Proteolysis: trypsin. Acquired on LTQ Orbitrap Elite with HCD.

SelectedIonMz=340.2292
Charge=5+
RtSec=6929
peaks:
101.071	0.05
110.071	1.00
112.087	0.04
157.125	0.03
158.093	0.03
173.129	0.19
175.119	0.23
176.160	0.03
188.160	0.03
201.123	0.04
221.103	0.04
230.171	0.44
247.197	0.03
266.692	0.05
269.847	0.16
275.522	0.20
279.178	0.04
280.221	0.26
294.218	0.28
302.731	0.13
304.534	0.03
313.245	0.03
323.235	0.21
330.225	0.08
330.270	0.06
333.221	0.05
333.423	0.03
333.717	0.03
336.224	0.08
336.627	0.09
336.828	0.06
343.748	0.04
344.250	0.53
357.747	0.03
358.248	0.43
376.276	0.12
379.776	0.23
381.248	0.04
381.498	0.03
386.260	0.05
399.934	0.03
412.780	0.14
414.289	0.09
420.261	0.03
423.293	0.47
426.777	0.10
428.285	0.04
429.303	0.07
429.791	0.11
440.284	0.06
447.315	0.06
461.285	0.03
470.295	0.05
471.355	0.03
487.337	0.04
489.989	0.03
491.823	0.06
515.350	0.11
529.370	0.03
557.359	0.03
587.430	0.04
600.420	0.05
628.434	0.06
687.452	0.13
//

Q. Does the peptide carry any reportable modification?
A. Yes; a TMT 6/10/11-plex tag on the N-terminus, a TMT 6/10/11-plex tag on K1 and a TMT 6/10/11-plex tag on K7.

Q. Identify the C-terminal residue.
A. R (arginine).

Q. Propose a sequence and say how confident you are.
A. [+229.1629]-K[+229.1629]QHSLLK[+229.1629]R (prob. 0.99)

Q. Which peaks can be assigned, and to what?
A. 101.07 = imm Q | 110.07 = imm H | 112.09 = imm R-NH3 | 158.09 = y1-NH3 | 173.13 = int. SL-CO | 175.12 = y1 | 201.12 = int. SL | 230.17 = tag ion | 266.69 = y2^2 | 294.22 = b1^2 | 323.24 = y3^2 | 336.63 = prec-H2O^5 | 336.83 = prec-NH3^5 | 358.25 = b2^2 | 379.78 = y4^2 | 414.29 = y5-H2O^2 | 423.29 = y5^2 | 426.78 = b3^2 | 461.29 = b4-H2O^2 | 470.30 = b4^2 | 491.82 = y6^2 | 515.35 = y2-NH3 | 587.43 = b1 | 628.43 = y3-NH3

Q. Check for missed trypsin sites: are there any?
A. The number of missed sites is 2: after K1 and K7.

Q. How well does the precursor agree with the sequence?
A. The calculated value is m/z 340.2289, and the resulting error is +0.9 ppm.

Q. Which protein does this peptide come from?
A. Small ribosomal subunit protein uS19 (Rps15, P62843), residues 52 to 59.